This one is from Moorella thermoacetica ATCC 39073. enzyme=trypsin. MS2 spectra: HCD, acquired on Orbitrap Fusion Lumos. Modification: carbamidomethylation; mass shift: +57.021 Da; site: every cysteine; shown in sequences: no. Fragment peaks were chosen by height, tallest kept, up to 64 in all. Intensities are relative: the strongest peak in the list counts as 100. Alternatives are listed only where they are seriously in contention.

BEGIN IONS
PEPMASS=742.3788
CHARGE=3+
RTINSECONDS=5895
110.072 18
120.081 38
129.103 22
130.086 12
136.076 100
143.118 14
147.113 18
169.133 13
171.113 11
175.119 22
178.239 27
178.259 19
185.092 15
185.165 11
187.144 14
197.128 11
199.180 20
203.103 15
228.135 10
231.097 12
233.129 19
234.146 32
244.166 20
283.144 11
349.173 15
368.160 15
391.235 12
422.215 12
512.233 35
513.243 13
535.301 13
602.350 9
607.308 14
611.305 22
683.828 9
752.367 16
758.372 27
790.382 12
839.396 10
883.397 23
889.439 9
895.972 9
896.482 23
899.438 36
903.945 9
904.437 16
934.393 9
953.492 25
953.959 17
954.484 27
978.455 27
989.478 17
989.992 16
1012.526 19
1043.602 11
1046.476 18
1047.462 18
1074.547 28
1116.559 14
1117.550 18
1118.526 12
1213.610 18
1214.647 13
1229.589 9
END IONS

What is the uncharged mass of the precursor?
M = (m/z − 1.00728) × 3 = 2224.115 Da.

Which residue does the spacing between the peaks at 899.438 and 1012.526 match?
The residue mass of leucine or isoleucine (L/I) is 113.084, which matches the gap of 113.088.

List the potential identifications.
GQVHLSYGGIPYGYGWVFPK - 99%

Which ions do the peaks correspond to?
mz,ion
110.072,Imm-H
120.081,Imm-F
129.103,y1-H2O
130.086,y1-NH3
136.076,Imm-Y
147.113,y1
228.135,internal GGI
244.166,y2
391.235,y3
422.215,b4
535.301,b5
607.308,y10^2
899.438,b9
953.492,y8
1012.526,b10
1116.559,y9
1213.610,y10
Likely interfering peptide: IIGDHTDMYAQGYFVYDSK, charge 3, m/z 741.67; its peaks: y2 234.146, y3 349.173, y5 611.305, y6 758.372, b8 883.397, y8 978.455